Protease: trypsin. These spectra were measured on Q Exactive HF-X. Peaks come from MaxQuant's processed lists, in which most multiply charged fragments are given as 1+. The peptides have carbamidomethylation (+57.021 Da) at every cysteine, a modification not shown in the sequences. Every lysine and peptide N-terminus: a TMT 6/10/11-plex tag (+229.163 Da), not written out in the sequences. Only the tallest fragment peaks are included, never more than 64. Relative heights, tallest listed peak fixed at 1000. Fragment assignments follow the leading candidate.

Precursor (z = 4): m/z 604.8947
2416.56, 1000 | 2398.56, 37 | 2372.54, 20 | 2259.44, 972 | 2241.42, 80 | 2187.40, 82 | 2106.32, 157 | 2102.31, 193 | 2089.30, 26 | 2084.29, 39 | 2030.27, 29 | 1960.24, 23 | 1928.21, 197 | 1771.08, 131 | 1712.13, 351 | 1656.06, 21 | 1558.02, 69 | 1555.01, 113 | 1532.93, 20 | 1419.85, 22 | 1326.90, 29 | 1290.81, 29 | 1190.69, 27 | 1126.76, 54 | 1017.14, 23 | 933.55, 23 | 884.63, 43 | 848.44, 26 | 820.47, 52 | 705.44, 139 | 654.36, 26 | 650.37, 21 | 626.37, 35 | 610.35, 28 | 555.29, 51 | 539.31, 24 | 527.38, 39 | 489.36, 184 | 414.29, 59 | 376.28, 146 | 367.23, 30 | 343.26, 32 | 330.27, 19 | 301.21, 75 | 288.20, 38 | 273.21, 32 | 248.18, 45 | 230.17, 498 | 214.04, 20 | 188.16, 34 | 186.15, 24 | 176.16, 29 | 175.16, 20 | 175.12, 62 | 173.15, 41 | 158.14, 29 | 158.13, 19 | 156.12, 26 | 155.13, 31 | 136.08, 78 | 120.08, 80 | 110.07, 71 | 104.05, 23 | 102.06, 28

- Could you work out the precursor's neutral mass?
  By the relation M = (m/z − 1.00728) × 4, M is 2415.550 Da.

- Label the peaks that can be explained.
  376.28 y1 +K
489.36 y2 +L
705.44 y4 +TD
820.47 y5 +D
933.55 y6 +L
1290.81 y7 +K
1419.85 y8 +E
1532.93 y9 +L
301.21 b1 +A
414.29 b2 +L
527.38 b3 +L
884.63 b4 +K
1126.76 b6 +LE
1712.13 b9 +KLD
1928.21 b11 +TD
273.21 a1
2416.56 precursor
102.06 Imm-E
230.17 tag ion

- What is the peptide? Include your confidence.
  ALLKLEKLDTDLK - 99%

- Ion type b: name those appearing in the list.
  b1, b2, b3, b4, b6, b9 and b11.